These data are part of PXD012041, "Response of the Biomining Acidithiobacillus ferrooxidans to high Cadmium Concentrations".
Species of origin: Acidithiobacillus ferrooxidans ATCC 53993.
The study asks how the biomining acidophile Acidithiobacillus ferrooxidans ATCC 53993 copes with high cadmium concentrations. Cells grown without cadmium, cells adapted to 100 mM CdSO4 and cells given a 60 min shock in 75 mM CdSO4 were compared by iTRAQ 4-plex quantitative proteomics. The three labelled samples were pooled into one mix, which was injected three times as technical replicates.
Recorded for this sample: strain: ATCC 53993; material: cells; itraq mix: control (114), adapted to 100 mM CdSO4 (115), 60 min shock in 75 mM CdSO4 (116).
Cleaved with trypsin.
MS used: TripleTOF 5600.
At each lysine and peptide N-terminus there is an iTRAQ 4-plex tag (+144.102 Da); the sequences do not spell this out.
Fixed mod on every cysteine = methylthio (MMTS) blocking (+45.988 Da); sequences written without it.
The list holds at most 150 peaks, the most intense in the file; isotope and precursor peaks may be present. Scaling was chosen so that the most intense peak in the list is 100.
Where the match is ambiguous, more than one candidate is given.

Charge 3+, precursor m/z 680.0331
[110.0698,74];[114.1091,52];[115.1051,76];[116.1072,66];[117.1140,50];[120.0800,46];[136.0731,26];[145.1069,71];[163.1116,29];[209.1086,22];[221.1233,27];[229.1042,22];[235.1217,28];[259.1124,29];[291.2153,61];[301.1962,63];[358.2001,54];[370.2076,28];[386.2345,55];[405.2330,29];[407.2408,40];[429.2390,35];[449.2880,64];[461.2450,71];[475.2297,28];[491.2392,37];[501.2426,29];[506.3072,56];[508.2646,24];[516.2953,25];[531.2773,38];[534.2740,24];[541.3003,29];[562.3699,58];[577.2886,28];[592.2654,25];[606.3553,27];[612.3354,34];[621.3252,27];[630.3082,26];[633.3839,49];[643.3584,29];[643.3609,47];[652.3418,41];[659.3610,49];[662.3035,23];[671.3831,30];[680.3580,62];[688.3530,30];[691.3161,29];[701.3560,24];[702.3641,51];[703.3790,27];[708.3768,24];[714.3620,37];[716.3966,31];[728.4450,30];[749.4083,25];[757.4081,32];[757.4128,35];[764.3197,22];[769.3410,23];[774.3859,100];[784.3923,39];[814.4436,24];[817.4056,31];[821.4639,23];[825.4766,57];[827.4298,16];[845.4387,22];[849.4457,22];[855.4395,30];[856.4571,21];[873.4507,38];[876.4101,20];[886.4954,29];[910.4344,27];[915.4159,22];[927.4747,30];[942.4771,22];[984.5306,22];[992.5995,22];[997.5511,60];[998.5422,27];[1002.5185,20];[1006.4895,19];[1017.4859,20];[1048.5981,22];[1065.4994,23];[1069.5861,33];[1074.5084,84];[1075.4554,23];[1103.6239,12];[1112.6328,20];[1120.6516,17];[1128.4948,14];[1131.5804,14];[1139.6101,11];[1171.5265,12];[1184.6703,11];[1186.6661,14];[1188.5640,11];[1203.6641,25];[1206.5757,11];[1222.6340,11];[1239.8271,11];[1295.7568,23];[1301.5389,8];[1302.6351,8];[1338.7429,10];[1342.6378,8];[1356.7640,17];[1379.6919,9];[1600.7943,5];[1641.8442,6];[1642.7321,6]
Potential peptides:
#1 LQTDGDVSGGIM(+15.99)AALGTK	90%
Mods: oxidation on M12 | Elemental formula: C80[13C]6H148N22[15N]2O30S | Theoretical neutral mass: 2037.0656 Da | Precursor error: +5.8 ppm | Matched intensity: 21% | Backbone bonds with an ion: 8 of 17 | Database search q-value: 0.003 | Source protein: Fructose-1,6-bisphosphatase (glpX, A0A2W1K1G0) | Position in protein: 186-203 | Species: Acidithiobacillus ferrooxidans | Precursor neutral mass: 2037.077 Da | Order taken from the database: L1-G5, S8-G9, I11-A14, G16-T17
Identified fragments:
114.1091,reporter
115.1051,reporter
116.1072,reporter
117.1140,reporter
291.2153,y1
449.2880,y3
562.3699,y4
659.3610,b5
774.3859,b6
855.4395,b7-18
873.4507,b7
942.4771,b8-18
1017.4859,b9
1074.5084,b10